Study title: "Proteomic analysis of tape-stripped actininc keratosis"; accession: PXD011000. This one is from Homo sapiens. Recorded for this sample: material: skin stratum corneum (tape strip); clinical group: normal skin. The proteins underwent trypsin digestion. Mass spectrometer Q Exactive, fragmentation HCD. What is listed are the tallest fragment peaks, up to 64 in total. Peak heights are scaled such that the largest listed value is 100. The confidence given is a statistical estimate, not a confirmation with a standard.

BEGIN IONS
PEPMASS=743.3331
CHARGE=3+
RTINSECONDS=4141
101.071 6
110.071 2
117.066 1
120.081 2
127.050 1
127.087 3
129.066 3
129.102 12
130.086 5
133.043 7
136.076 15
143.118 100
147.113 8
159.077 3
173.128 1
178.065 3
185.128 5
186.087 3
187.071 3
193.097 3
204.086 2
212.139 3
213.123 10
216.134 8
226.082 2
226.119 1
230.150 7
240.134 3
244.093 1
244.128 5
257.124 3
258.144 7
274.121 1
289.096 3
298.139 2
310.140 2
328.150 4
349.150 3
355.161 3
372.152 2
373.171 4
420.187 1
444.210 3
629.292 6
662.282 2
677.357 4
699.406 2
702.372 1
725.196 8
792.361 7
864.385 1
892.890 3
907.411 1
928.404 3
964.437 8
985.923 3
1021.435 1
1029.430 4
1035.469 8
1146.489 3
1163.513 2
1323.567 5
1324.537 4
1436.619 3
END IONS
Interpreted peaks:
- immonium Q, 101.071
- internal AG, 129.066
- y_1-H2O, 129.102
- y_1-NH3, 130.086
- immonium C(cam), 133.043
- immonium Y, 136.076
- a_1, 143.118
- y_1, 147.113
- internal DA-CO, 159.077
- internal GQ, 186.087
- internal DA, 187.071
- a_2, 230.150
- b_2-H2O, 240.134
- internal DAG, 244.093
- internal AGQ, 257.124
- b_2, 258.144
- internal LC(cam), 274.121
- internal C(cam)Q, 289.096
- internal GQY, 349.150
- b_3-H2O, 355.161
- internal DAGQ, 372.152
- b_3, 373.171
- internal AGQY, 420.187
- b_4, 444.210
- b_6, 629.292
- y_12(2+), 662.282
- y_6, 677.357
- b_7, 792.361
- y_15(2+), 864.385
- y_16(2+), 892.890
- y_8, 907.411
- y_17(2+), 928.404
- y_9, 964.437
- y_18(2+), 985.923
- y_19(2+), 1029.430
- y_10, 1035.469
- y_11-NH3, 1146.489
- y_11, 1163.513
- y_12, 1323.567
- b_13, 1436.619
Possible identities:
1) (cam)-LSDAGQYLC(cam)QAGDDSNSNKK, strong
Formula: C89H142N28O37S | Theoretical neutral mass: 2226.9811 Da | Precursor mass error: -1.6 ppm | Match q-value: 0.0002 | Protein: Polymeric immunoglobulin receptor (PIGR, P01833) | Neutral mass: 2226.977 Da | Order taken from the database: S15-K19